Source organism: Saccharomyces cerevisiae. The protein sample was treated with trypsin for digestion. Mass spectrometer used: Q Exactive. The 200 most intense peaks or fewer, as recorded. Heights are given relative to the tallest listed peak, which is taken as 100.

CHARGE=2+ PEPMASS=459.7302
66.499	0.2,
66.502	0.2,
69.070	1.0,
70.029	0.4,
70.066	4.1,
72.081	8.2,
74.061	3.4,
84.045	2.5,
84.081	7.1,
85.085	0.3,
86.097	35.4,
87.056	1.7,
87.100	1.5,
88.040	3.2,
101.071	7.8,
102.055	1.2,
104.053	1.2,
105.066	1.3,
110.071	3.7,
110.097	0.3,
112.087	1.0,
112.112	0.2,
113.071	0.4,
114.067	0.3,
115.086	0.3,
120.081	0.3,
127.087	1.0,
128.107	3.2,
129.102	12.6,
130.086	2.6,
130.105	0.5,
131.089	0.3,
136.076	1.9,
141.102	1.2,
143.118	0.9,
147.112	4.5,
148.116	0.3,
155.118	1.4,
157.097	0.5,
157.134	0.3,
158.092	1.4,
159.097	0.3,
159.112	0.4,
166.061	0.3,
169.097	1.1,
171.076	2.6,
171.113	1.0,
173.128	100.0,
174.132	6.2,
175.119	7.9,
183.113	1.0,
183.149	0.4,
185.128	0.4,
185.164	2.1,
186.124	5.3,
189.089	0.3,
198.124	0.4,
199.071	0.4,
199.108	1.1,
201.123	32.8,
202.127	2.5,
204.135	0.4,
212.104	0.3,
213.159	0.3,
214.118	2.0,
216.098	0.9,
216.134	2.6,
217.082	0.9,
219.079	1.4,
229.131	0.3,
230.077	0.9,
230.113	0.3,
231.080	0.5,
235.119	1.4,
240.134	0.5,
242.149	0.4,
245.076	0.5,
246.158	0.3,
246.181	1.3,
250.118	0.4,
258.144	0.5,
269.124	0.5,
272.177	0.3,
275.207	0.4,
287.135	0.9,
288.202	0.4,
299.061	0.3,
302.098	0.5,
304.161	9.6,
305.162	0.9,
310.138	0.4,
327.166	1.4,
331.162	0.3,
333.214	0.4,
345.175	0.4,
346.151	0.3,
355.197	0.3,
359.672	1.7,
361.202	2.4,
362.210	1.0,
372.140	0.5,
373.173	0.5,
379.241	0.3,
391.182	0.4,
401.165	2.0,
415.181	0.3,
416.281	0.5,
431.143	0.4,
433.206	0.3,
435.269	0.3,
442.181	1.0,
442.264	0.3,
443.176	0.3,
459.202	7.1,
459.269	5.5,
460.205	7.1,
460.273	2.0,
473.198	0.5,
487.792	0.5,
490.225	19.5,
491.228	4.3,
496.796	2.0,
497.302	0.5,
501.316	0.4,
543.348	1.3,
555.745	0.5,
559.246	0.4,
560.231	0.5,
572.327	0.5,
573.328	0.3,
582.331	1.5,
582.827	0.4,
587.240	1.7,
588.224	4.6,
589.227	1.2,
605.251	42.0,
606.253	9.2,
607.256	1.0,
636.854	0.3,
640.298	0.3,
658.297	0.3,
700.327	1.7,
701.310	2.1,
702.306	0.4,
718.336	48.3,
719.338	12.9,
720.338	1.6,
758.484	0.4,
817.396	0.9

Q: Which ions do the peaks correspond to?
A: 175.119 y1 +R; 304.161 y2 +E; 433.206 y3 +E; 490.225 y4 +G; 605.251 y5 +N[Deamidated]; 718.336 y6 +I; 359.672 y6^2+; 201.123 b2 +TV; 158.092 y1-NH3; 287.135 y2-NH3; 473.198 y4-NH3; 587.240 y5-H2O; 588.224 y5-NH3; 700.327 y6-H2O; 701.310 y6-NH3; 183.113 b2-H2O; 74.061 a1; 173.128 a2; 185.164 internal VI-CO; 213.159 internal VI; 302.098 internal N[Deamidated]GE; 415.181 internal IN[Deamidated]GE; 431.143 internal N[Deamidated]GEE; 72.081 immonium V; 84.045 immonium E-H2O; 86.097 immonium L/I; 102.055 immonium E; 112.087 immonium R-NH3; 87.100 immonium L/I M+1; 159.097 y1-NH3 M+1; 174.132 a2 M+1; 202.127 b2 M+1; 305.162 y2 M+1; 491.228 y4 M+1; 589.227 y5-NH3 M+1; 606.253 y5 M+1; 607.256 y5 M+2; 719.338 y6 M+1; 720.338 y6 M+2

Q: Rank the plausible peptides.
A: TVIN[Deamidated]GEER
P(correct): 0.99